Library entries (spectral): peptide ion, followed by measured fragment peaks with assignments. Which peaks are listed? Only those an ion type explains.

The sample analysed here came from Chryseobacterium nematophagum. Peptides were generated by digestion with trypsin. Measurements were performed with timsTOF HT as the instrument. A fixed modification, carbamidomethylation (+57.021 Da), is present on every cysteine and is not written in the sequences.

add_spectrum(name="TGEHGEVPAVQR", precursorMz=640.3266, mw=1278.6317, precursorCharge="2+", ions=[(324.128, 1.7, "GEH internal"), (423.203, 1.2, "HGEV internal"), (425.181, 4.1, "b4"), (482.198, 1.5, "b5"), (552.291, 1.3, "y10-H2O++"), (553.310, 1.5, "y5-NH3"), (570.338, 15.2, "y5"), (611.243, 4.0, "b6"), (631.318, 4.3, "precursor-H2O++"), (669.407, 6.1, "y6"), (682.316, 2.9, "a7"), (692.305, 1.1, "b7-H2O"), (710.312, 5.7, "b7"), (798.449, 3.7, "y7"), (855.469, 17.6, "y8"), (878.405, 1.4, "b9"), (977.470, 1.5, "b10"), (992.531, 15.4, "y9"), (1160.578, 1.4, "y11-H2O"), (1279.642, 100.0, "precursor")])
Chance of being right: 99%

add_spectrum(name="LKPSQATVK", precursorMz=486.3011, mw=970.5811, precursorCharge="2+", ions=[(347.227, 1.4, "y3"), (384.187, 3.4, "PSQA internal"), (400.258, 1.3, "y4-H2O"), (418.264, 1.3, "y4"), (528.313, 2.3, "y5-H2O"), (546.326, 4.9, "y5"), (584.302, 4.5, "PSQATV internal"), (615.347, 2.8, "y6-H2O"), (633.358, 9.6, "y6"), (712.400, 9.1, "y7-H2O"), (730.409, 100.0, "y7"), (840.501, 2.0, "y8-H2O"), (858.505, 3.0, "y8")])
Chance of being right: 99%